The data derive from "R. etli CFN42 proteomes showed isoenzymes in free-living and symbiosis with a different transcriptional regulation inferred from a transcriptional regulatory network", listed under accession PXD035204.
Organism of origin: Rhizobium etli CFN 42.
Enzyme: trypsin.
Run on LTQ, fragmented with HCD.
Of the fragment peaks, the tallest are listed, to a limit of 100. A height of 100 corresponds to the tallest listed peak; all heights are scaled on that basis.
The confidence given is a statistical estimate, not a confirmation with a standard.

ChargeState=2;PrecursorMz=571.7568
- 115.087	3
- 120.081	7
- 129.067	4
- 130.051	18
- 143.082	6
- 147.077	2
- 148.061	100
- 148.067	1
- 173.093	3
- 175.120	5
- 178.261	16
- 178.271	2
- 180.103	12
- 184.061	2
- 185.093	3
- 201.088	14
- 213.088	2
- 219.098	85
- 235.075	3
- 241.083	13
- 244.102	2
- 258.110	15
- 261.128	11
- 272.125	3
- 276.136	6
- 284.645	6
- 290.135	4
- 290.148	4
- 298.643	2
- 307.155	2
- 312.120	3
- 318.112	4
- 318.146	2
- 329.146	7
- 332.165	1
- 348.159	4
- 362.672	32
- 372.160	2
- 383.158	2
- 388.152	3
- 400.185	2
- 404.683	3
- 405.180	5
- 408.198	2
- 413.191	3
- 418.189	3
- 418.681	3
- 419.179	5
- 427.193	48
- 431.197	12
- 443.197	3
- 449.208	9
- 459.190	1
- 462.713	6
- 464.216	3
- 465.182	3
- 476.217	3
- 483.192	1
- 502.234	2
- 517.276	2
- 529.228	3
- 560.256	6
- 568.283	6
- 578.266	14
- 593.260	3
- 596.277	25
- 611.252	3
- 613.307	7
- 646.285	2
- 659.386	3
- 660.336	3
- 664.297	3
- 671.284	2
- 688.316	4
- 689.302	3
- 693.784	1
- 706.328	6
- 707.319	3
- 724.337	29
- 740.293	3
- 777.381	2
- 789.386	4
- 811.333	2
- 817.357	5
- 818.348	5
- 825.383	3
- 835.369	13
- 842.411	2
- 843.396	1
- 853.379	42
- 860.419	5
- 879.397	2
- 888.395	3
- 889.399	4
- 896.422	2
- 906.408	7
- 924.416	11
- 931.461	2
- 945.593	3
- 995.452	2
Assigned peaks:
  148.061 y1
  219.098 y2
  290.135 y3
  419.179 y4
  261.128 b2
  348.159 b3
  449.208 b4
  596.277 b5
  724.337 b6
  853.379 b7
  924.416 b8
  995.452 b9
  130.051 y1-18
  201.088 y2-18
  272.125 y3-18
  529.228 y5-18
  431.197 b4-18
  578.266 b5-18
  660.336 b6-64
  706.328 b6-18
  789.386 b7-64
  835.369 b7-18
  860.419 b8-64
  906.408 b8-18
  931.461 b9-64
  568.283 a5
  825.383 a7
  896.422 a8
  115.087 internal AA-28
  143.082 internal AA
  235.075 internal M[Oxidation]S
  258.110 internal QE
  276.136 internal FQ
  329.146 internal QEA
  400.185 internal QEAA
  405.180 internal FQE
  464.216 internal STFQ
  476.217 internal FQEA
  483.192 internal M[Oxidation]STF
  120.081 immonium F
Proposed sequence: LM[Oxidation]STFQEAAE
P(correct): 99%
Chemical formula: C48H75N11O19S
Theoretical neutral mass: 1141.4961 Da
Intensity explained: 64%
Backbone bonds with an ion: 8 of 9
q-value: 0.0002
Protein match: Hypothetical conserved protein (RHE_PA00136, Q2K2M2)